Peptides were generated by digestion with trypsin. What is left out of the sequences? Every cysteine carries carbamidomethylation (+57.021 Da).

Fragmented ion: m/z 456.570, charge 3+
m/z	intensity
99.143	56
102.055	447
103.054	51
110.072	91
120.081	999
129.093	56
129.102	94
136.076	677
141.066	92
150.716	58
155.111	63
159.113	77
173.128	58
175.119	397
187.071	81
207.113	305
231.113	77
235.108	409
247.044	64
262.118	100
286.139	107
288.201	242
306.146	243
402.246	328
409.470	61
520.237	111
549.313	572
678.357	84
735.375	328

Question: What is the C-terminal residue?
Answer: R, arginine.

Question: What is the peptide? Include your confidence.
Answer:
  YAAVDLGEFNIR: confident

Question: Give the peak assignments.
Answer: 102.055 (imm E); 120.081 (imm F); 136.076 (imm Y); 175.119 (y1); 187.071 (internal-GE); 207.113 (a2); 235.108 (b2); 262.118 (internal-FN); 286.139 (internal-AVD); 288.201 (y2); 306.146 (b3); 402.246 (y3); 520.237 (b5); 549.313 (y4); 678.357 (y5); 735.375 (y6)

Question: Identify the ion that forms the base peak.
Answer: m/z 120.081, ion imm F, the immonium ion of phenylalanine.

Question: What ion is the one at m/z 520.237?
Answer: m/z 520.237 is due to b5, that is, the first 5 residues (YAAVD), charge 1+.